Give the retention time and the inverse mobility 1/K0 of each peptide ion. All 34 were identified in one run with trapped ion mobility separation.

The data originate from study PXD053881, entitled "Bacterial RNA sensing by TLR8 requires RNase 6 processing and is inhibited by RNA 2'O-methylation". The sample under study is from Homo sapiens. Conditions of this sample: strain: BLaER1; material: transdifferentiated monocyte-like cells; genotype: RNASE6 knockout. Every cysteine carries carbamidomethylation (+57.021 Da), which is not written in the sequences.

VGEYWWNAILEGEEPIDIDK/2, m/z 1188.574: 91.9 min, 1/K0 1.292
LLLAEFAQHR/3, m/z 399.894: 51.2 min, 1/K0 0.734
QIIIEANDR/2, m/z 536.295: 23.9 min, 1/K0 0.875
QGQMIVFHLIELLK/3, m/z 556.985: 90.3 min, 1/K0 0.854
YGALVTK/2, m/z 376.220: 15.8 min, 1/K0 0.730
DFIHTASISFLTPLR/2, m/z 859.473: 85.0 min, 1/K0 1.102
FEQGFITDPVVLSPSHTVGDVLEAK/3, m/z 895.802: 82.5 min, 1/K0 1.034
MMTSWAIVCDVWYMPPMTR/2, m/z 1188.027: 92.2 min, 1/K0 1.271
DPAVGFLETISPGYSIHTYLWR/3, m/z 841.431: 88.7 min, 1/K0 0.977
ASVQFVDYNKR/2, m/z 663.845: 24.7 min, 1/K0 0.961
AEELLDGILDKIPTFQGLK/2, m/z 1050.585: 90.6 min, 1/K0 1.276
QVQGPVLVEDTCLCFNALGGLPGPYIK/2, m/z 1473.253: 89.2 min, 1/K0 1.430
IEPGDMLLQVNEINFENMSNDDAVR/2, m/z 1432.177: 88.2 min, 1/K0 1.395
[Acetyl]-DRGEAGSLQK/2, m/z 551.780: 14.7 min, 1/K0 0.868
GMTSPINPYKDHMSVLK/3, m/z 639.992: 46.4 min, 1/K0 0.881
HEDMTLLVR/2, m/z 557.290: 33.4 min, 1/K0 0.894
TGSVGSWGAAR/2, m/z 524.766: 18.6 min, 1/K0 0.840
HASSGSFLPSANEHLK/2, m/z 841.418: 24.3 min, 1/K0 1.074
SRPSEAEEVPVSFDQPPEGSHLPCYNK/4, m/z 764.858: 55.1 min, 1/K0 0.988
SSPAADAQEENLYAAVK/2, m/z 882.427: 46.2 min, 1/K0 1.122
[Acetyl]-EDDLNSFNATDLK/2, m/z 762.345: 63.2 min, 1/K0 0.997
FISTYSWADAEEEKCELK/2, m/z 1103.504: 60.4 min, 1/K0 1.316
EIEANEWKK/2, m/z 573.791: 13.0 min, 1/K0 0.897
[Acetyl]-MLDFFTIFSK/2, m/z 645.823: 95.5 min, 1/K0 0.923
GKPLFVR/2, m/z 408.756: 12.7 min, 1/K0 0.759
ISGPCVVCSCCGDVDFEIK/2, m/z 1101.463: 68.0 min, 1/K0 1.195
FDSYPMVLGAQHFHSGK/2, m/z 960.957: 50.4 min, 1/K0 1.229
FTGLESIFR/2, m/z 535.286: 73.8 min, 1/K0 0.844
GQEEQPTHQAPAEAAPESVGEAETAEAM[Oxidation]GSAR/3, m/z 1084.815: 36.5 min, 1/K0 1.079
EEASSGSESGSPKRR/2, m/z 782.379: 7.6 min, 1/K0 1.065
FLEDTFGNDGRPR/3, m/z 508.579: 37.7 min, 1/K0 0.809
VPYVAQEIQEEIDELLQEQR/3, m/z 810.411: 95.2 min, 1/K0 1.006
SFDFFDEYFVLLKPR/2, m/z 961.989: 92.0 min, 1/K0 1.229
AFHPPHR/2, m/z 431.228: 5.9 min, 1/K0 0.792